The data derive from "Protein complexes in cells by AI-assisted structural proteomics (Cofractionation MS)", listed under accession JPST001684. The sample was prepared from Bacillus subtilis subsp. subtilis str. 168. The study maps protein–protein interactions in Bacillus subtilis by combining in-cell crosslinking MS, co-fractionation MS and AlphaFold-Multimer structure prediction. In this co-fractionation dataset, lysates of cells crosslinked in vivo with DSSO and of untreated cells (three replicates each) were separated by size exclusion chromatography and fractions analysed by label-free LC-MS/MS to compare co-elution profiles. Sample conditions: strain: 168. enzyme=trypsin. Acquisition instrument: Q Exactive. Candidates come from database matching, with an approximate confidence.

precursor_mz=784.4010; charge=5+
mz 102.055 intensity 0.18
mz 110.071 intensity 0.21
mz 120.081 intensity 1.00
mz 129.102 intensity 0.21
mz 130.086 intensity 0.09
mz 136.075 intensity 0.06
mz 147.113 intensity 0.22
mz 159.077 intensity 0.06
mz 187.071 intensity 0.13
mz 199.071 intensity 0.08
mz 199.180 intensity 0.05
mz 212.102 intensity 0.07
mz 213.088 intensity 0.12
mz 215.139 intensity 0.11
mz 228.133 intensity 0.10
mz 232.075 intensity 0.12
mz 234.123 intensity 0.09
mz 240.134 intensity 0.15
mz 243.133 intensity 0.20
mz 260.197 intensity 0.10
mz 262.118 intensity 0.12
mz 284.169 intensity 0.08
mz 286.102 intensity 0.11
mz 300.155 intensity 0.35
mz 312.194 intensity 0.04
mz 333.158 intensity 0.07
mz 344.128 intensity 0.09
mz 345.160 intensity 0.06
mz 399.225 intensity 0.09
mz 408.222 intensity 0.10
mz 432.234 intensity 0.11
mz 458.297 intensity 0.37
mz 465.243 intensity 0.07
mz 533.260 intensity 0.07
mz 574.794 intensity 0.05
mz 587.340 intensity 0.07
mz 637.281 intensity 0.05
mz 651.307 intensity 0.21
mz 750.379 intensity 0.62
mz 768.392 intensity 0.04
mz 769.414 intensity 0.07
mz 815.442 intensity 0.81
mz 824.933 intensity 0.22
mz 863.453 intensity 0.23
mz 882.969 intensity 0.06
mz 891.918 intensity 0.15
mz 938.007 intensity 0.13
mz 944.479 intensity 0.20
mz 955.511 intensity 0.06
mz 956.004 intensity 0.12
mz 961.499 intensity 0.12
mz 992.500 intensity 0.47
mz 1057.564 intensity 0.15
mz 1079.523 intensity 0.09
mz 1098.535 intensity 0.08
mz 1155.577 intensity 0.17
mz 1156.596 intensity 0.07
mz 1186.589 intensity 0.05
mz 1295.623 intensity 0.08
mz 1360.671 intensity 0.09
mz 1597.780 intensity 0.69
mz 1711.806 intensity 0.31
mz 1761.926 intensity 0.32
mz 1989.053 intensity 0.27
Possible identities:
* DALVKEIEADKHDAIILNFANPDMVGHSGMVEPTIK (prob. 99%)
Modifications: none; Precursor mass error: -0.4 ppm; Explained intensity: 61%; Protein match: 2,3-bisphosphoglycerate-independent phosphoglycerate mutase (gpmI, P39773); Position in protein: 381-416; Organism: Bacillus subtilis; Observed mass: 3916.969 Da; Order taken from the database: D1-A2, K5-A14, P22-V25, G26-H27, S28-V31
Ions assigned: Imm-E (102.055), Imm-H (110.071), Imm-F (120.081), y(1)-H2O (129.102), y(1)-NH3 (130.086), y(1) (147.113), a(2) (159.077), b(2) (187.071), internal NP (212.102), internal PD (213.088), internal TI (215.139), internal LN (228.133), internal NF-CO (234.123), internal EI (243.133), y(2) (260.197), internal NF (262.118), b(3) (300.155), internal PTI (312.194), internal NFA (333.158), internal PDM (344.128), b(4) (399.225), y(4) (458.297), y(15)^3 (533.260), y(5) (587.340), b(14)^2 (768.392), b(15)^2 (824.933), y(17)^2 (891.918), b(17)^2 (938.007), y(9)-NH3 (944.479), y(9) (961.499), y(11) (1155.577), b(33)^3 (1186.589), y(15) (1597.780), y(16) (1711.806), b(16) (1761.926), b(18) (1989.053)